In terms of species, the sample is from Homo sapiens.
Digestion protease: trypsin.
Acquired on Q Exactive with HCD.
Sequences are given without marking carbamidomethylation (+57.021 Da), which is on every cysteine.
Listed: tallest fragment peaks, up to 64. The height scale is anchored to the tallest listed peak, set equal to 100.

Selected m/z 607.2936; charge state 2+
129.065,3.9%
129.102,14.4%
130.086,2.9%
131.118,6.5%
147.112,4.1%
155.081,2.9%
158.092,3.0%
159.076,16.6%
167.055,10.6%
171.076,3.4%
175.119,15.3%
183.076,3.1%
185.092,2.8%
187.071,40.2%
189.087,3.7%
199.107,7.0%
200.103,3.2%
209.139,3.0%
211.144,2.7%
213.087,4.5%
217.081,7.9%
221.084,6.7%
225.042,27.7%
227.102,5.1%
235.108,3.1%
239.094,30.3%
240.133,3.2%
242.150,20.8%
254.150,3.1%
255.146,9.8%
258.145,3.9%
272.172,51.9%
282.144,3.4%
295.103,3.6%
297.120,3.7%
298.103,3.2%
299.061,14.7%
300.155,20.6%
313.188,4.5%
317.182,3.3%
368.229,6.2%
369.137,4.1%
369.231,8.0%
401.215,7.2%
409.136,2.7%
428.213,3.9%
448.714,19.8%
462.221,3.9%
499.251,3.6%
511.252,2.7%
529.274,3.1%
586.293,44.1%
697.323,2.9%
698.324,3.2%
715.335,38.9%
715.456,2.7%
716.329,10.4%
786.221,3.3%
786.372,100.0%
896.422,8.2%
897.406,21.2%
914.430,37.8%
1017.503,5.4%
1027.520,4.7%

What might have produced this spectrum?
- DALQAEGQEPR - very strong, 99%

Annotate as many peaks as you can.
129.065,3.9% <?>
129.102,14.4% <?>
130.086,2.9% <?>
131.118,6.5% <?>
147.112,4.1% <?>
155.081,2.9% <?>
158.092,3.0% <y1-NH3+>
159.076,16.6% <a2+>
167.055,10.6% <?>
171.076,3.4% <?>
175.119,15.3% <y1+>
183.076,3.1% <?>
185.092,2.8% <?>
187.071,40.2% <b2+>
189.087,3.7% <?>
199.107,7.0% <int. EP-CO>
200.103,3.2% <int. QA>
209.139,3.0% <?>
211.144,2.7% <?>
213.087,4.5% <?>
217.081,7.9% <?>
221.084,6.7% <?>
225.042,27.7% <?>
227.102,5.1% <int. EP>
235.108,3.1% <?>
239.094,30.3% <?>
240.133,3.2% <?>
242.150,20.8% <int. LQ>
254.150,3.1% <?>
255.146,9.8% <y2-NH3+>
258.145,3.9% <?>
272.172,51.9% <y2+>
282.144,3.4% <b3-H2O+>
295.103,3.6% <?>
297.120,3.7% <?>
298.103,3.2% <?>
299.061,14.7% <?>
300.155,20.6% <b3+>
313.188,4.5% <int. ALQ>
317.182,3.3% <?>
368.229,6.2% <?>
369.137,4.1% <?>
369.231,8.0% <?>
401.215,7.2% <y3+>
409.136,2.7% <?>
428.213,3.9% <b4+>
448.714,19.8% <y8-H2O++>
462.221,3.9% <?>
499.251,3.6% <b5+>
511.252,2.7% <?>
529.274,3.1% <y4+>
586.293,44.1% <y5+>
697.323,2.9% <y6-H2O+>
698.324,3.2% <?>
715.335,38.9% <y6+>
715.456,2.7% <?>
716.329,10.4% <?>
786.221,3.3% <?>
786.372,100.0% <y7+>
896.422,8.2% <y8-H2O+>
897.406,21.2% <y8-NH3+>
914.430,37.8% <y8+>
1017.503,5.4% <?>
1027.520,4.7% <y9+>

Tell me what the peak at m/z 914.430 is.
m/z 914.430 is due to y8+, that is, the last 8 residues (QAEGQEPR), charge 1+.